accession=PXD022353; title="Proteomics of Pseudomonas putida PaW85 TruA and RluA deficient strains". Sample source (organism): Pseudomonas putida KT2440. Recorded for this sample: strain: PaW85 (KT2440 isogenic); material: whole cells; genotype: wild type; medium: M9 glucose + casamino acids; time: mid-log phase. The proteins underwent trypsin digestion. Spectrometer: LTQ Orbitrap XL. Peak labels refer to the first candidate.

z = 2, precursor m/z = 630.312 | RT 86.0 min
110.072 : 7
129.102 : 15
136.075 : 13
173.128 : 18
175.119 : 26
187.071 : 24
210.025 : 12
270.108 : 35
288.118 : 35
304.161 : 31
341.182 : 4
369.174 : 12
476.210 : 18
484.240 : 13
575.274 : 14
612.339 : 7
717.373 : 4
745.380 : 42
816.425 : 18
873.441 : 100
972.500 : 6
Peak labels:
  175.119 y1 +R
  304.161 y2 +E
  476.210 y4 +GD
  575.274 y5 +V
  745.380 y7 +GL
  816.425 y8 +A
  873.441 y9 +G
  972.500 y10 +V
  187.071 b2 +GE
  288.118 b3 +T
  270.108 b3-H2O
  369.174 b4-H2O
Putative peptide: GETVGAGLVGDER - high
Elemental formula: C51H86N16O21 | Theoretical neutral mass: 1258.6153 Da | Matched intensity: 80% | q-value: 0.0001 | Precursor neutral mass: 1258.609 Da | Stretches of unproven order: G1-E2, G7-L8, G10-D11